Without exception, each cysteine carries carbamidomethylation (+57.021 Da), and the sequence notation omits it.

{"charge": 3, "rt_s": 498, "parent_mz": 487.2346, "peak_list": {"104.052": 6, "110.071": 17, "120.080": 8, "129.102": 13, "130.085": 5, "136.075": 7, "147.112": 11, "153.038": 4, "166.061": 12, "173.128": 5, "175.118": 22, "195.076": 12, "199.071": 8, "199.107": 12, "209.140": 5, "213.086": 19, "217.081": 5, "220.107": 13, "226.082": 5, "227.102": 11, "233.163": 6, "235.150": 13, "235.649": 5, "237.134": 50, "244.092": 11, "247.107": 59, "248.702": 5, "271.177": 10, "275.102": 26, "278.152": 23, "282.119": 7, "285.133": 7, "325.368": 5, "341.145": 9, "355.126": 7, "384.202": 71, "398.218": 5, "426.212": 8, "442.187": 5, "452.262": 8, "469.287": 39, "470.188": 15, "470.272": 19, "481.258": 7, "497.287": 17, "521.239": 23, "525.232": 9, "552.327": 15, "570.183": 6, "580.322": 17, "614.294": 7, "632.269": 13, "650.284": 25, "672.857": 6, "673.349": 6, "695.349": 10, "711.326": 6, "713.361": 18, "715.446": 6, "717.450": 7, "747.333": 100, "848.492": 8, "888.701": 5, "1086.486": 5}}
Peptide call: VHFLTDPENEMK (prob. 99%)
Error: +0.4 ppm; Cleavages seen: 8 of 11; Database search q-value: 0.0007
Fragment annotation: {"immonium M": 104.052, "immonium H": 110.071, "immonium F": 120.080, "y1-H2O": 129.102, "y1-NH3": 130.085, "y1": 147.112, "int. TD-H2O": 199.071, "int. PE-CO": 199.107, "a2": 209.140, "int. DP": 213.086, "int. TD": 217.081, "int. EN-H2O": 226.082, "int. PE": 227.102, "b2": 237.134, "int. EN": 244.092, "y2": 278.152, "int. HF": 285.133, "int. PEN": 341.145, "b3": 384.202, "int. HFL": 398.218, "int. PENE": 470.188, "b4": 497.287, "y4": 521.239, "b5-H2O": 580.322, "y5-H2O": 632.269, "y5": 650.284, "b6-H2O": 695.349, "b6": 713.361, "y6": 747.333}

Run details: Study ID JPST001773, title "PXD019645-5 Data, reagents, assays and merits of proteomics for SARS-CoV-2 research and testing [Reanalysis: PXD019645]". Cleavage enzyme: trypsin. Acquired on Orbitrap Fusion Lumos.